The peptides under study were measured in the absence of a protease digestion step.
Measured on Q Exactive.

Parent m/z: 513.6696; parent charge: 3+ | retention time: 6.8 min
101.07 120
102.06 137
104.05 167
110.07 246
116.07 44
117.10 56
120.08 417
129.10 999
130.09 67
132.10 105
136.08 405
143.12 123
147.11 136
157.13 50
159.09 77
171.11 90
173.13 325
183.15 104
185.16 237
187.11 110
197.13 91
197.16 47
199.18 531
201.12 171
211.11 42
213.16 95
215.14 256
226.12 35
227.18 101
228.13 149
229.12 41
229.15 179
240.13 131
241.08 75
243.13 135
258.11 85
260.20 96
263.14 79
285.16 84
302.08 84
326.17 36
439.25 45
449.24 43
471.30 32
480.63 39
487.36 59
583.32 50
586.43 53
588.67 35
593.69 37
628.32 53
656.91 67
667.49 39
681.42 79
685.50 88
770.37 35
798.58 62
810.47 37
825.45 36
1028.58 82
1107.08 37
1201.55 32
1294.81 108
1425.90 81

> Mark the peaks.
147.11 y1 +K; 260.20 y2 +L; 487.36 y4 +KV; 586.43 y5 +V; 685.50 y6 +V; 798.58 y7 +I; 656.91 y11 2+; 1425.90 y12 +I; 227.18 b2 +LI; 129.10 y1-H2O; 130.09 y1-NH3; 1294.81 y11-H2O; 199.18 a2; 101.07 immonium Q; 102.06 immonium E

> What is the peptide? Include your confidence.
LIEEQKIVVKVLK
Probability: 99%

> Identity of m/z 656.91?
It is y11 2+ at m/z 656.91: the last 11 residues (EEQKIVVKVLK), charge 2+.

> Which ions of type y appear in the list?
y1, y2, y4, y5, y6, y7, y11 and y12.